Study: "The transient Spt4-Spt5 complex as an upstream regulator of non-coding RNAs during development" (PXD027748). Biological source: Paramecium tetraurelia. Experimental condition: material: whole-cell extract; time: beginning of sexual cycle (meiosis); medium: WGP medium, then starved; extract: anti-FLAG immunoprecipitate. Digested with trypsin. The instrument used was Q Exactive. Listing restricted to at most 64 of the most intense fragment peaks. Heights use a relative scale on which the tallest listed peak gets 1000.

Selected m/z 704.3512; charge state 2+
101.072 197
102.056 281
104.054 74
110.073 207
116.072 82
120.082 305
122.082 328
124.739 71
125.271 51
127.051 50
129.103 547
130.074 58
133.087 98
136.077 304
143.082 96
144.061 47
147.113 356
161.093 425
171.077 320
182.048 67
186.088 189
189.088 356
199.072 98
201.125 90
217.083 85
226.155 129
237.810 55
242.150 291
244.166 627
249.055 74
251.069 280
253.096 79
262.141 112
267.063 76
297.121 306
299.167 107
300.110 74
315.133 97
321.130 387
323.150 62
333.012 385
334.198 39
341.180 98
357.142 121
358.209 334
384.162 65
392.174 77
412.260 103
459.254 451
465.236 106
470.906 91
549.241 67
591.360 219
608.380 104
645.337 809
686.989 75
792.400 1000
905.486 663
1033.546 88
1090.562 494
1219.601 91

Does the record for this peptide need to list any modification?
No, there is none to report.

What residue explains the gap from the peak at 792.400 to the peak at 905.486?
The observed gap, 113.086, agrees with the residue mass of leucine or isoleucine (L/I), 113.084.

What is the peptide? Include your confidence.
TSEGQLFWTNPK
Confidence: 0.99
Runners-up: none

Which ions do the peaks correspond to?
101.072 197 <imm. Q>
102.056 281 <imm. E>
104.054 74 <unknown>
110.073 207 <unknown>
116.072 82 <unknown>
120.082 305 <imm. F>
122.082 328 <unknown>
124.739 71 <unknown>
125.271 51 <unknown>
127.051 50 <unknown>
129.103 547 <y1-H2O>
130.074 58 <unknown>
133.087 98 <unknown>
136.077 304 <unknown>
143.082 96 <unknown>
144.061 47 <unknown>
147.113 356 <y1>
161.093 425 <a2>
171.077 320 <b2-H2O>
182.048 67 <unknown>
186.088 189 <internal GQ>
189.088 356 <b2>
199.072 98 <internal SE-H2O>
201.125 90 <unknown>
217.083 85 <internal SE>
226.155 129 <y2-H2O>
237.810 55 <unknown>
242.150 291 <internal QL>
244.166 627 <y2>
249.055 74 <unknown>
251.069 280 <unknown>
253.096 79 <unknown>
262.141 112 <unknown>
267.063 76 <unknown>
297.121 306 <unknown>
299.167 107 <unknown>
300.110 74 <unknown>
315.133 97 <unknown>
321.130 387 <unknown>
323.150 62 <unknown>
333.012 385 <unknown>
334.198 39 <unknown>
341.180 98 <y3-NH3>
357.142 121 <b4-H2O>
358.209 334 <y3>
384.162 65 <unknown>
392.174 77 <unknown>
412.260 103 <unknown>
459.254 451 <y4>
465.236 106 <unknown>
470.906 91 <unknown>
549.241 67 <internal FWTN>
591.360 219 <unknown>
608.380 104 <unknown>
645.337 809 <y5>
686.989 75 <unknown>
792.400 1000 <y6>
905.486 663 <y7>
1033.546 88 <y8>
1090.562 494 <y9>
1219.601 91 <y10>

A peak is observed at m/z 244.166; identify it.
m/z 244.166: y2, the last 2 residues (PK), charge 1+.

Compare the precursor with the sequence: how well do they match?
The mass error is +3.4 ppm, as the calculated m/z is 704.3488.

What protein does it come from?
E1 ubiquitin-activating enzyme (GSPATT00021971001, A0E0I6), residues 699 to 710 (shared; other genes: 1).